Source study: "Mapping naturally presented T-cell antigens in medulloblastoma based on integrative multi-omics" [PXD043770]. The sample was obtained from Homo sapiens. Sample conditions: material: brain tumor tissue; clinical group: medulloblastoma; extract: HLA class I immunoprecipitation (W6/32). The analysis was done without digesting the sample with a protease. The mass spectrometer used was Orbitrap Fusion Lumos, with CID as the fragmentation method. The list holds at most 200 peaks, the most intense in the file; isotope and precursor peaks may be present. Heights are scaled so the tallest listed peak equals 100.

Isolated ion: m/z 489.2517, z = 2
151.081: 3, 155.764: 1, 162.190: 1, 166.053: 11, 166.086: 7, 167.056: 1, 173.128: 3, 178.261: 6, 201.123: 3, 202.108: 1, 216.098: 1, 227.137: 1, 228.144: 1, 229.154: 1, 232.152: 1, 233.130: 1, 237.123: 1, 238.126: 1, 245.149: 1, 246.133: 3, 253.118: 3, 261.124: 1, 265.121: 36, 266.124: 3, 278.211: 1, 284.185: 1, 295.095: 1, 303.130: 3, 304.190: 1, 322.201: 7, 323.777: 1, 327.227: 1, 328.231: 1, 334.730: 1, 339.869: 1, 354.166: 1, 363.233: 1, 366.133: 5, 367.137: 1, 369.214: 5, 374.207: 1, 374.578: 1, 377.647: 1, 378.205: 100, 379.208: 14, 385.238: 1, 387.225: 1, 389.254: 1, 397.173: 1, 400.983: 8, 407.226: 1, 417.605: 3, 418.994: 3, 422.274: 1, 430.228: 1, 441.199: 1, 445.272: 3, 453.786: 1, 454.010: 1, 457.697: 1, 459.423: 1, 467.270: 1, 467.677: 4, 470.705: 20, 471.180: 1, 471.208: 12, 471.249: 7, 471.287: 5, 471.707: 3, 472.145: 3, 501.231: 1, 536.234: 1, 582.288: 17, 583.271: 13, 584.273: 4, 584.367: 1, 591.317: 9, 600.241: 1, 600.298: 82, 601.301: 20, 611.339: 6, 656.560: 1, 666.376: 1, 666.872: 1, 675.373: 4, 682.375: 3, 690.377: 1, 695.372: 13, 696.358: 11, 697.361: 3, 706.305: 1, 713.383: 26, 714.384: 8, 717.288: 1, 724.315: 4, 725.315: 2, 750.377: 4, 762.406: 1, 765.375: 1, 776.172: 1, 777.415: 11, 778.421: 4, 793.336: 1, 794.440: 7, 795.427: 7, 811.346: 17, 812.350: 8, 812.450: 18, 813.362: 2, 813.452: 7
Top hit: TNSPTVIVM(ox) (0.99)
Modified residues: oxidation on M9
Chemical formula: C41H72N10O15S
Theoretical neutral mass: 976.4899 Da
Precursor error: -1.1 ppm
Bonds covered: 6 of 8
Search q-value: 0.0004
Protein match: 6-phosphofructo-2-kinase/fructose-2,6-bisphosphatase 3 (PFKFB3, Q16875)
Position in protein: 32-40
Protein's organism: Homo sapiens
Neutral mass: 976.489 Da
Labelled peaks:
y1 166.053
y1 iso1 167.056
y2-CH4SO 201.123
b2 216.098
y2 265.121
y2 iso1 266.124
b3 303.130
y3 378.205
y3 iso1 379.208
b5 501.231
b6-H2O 582.288
b6-NH3 583.271
b6-NH3 iso1 584.273
b6 600.298
b6 iso1 601.301
y6 675.373
b7-H2O 695.372
b7-NH3 696.358
b7-NH3 iso1 697.361
b7 713.383
b7 iso1 714.384
y7 762.406
b8-H2O 794.440
b8-NH3 795.427
b8 812.450
b8 iso1 813.452